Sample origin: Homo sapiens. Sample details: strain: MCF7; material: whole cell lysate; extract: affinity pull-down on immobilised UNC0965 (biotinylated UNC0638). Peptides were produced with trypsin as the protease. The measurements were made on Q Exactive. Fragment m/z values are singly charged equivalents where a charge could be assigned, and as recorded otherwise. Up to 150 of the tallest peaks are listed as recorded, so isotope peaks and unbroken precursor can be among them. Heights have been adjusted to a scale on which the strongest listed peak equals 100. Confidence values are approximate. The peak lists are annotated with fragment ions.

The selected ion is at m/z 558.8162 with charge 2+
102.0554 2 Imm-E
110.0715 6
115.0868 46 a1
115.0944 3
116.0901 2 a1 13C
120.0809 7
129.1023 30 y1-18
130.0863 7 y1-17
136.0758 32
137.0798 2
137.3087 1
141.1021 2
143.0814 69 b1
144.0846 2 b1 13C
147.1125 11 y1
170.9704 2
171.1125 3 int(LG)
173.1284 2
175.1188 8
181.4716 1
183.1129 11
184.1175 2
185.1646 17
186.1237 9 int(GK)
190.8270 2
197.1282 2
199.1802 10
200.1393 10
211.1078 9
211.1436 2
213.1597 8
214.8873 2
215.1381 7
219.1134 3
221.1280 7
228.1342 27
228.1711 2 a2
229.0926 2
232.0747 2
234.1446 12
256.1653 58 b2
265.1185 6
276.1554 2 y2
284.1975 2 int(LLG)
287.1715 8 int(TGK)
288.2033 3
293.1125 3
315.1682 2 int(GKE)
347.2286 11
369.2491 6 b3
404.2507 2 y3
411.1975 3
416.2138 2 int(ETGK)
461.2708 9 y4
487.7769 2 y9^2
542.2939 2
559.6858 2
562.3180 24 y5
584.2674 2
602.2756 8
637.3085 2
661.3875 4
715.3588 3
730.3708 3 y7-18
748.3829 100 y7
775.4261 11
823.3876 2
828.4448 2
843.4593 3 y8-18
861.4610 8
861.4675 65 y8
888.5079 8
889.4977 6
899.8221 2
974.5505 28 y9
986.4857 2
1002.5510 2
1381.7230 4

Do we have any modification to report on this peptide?
Yes, the following: carbamylation on the N-terminus.

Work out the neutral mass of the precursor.
1115.618 Da, from (m/z − 1.00728) × 2.

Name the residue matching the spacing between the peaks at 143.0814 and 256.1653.
The distance between the peaks is 113.0839, which fits the residue mass of leucine or isoleucine (L/I), 113.0841.

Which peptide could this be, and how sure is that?
[Carbamyl]-VLLGETGKEK
Posterior probability: 85%
Not ruled out: nothing close

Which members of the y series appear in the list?
y1, y2, y3, y4, y5, y7, y8 and y9.